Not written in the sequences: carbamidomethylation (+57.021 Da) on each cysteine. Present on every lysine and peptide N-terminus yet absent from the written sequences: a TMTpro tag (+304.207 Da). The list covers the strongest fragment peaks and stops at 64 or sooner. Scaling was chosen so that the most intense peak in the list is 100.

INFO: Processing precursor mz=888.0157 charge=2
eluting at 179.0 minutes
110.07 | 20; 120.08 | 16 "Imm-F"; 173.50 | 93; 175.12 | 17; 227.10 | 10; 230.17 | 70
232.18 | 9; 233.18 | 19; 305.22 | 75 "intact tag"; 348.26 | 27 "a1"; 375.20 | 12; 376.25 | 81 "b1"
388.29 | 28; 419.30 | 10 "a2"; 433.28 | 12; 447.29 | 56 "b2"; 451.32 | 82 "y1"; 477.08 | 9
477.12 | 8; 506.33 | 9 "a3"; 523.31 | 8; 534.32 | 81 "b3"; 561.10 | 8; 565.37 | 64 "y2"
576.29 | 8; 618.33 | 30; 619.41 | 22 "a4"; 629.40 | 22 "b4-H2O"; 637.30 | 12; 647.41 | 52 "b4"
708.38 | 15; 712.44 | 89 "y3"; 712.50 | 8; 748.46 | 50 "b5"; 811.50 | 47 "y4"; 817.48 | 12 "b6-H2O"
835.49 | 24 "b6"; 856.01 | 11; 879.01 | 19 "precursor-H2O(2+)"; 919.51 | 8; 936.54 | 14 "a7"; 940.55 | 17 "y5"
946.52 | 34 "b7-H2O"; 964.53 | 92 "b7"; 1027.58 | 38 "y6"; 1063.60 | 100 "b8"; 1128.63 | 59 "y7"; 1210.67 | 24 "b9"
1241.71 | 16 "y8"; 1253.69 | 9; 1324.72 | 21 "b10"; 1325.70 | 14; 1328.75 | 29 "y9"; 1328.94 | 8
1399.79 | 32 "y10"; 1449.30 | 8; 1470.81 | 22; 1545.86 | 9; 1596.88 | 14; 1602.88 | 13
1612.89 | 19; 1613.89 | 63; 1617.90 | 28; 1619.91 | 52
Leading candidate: AASITSEVFNK
Probability correct: 0.99
Next best: none in contention
Modifications: only the fixed ones | Elemental formula: C67[13C]14H133N15[15N]4O24 | Theoretical neutral mass: 1774.0122 Da | Backbone bonds with an ion: 10 of 10 | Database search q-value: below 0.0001 | Measured neutral mass: 1774.017 Da | Residues whose order the peaks leave open: none

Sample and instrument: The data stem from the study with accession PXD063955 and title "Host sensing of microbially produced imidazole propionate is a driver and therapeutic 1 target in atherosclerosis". Species of origin: Mus musculus. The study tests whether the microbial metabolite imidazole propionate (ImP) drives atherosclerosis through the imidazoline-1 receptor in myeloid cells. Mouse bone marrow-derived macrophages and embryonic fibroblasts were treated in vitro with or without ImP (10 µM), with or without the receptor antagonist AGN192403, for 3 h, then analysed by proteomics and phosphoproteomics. Cells lysed in 2% SDS/TCEP buffer with protease and phosphatase inhibitors, boiled, clarified; protein digested and analysed by LC-MS/MS on an Orbitrap Fusion, likely isobaric-labelled multiplexes with peptide fractions. Proteins were proteolysed with trypsin. Fragmentation: HCD; instrument: Orbitrap Fusion.